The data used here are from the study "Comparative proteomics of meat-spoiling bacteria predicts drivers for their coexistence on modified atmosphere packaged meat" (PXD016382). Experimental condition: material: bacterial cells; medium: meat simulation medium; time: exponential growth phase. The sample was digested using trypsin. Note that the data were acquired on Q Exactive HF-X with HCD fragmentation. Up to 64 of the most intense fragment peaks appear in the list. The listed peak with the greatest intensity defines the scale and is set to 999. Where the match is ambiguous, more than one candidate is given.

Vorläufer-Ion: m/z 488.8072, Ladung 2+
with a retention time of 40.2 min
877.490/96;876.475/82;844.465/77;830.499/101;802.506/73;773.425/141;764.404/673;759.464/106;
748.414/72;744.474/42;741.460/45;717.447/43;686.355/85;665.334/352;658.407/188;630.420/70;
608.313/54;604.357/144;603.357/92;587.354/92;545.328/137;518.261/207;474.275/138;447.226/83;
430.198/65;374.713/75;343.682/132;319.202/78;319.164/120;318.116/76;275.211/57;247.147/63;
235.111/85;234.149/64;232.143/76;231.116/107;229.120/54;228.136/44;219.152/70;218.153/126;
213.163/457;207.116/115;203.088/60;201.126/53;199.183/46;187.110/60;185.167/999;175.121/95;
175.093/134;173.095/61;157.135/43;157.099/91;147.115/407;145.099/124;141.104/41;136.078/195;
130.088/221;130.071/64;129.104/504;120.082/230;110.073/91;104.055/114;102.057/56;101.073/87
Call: RFGLAITAK [confident]
Error: +13.6 ppm | Matched intensity: 26% | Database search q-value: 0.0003
Matched peaks: y1 (147.12) | y2 (218.15) | y3 (319.20) | b5 (545.33) | b6 (658.41) | b7 (759.46) | b8 (830.50) | y1-H2O (129.10) | y1-NH3 (130.09) | y2-NH3 (201.13) | b7-H2O (741.46) | a6 (630.42) | a8 (802.51) | immonium F (120.08)
Likely interfering peptide: VIVFAQGDK/2 at m/z 488.78, with b2 (213.16) | y3 (319.16) | y4 (447.23) | y5 (518.26) | y6 (665.33) | y7 (764.40) | y8 (877.49)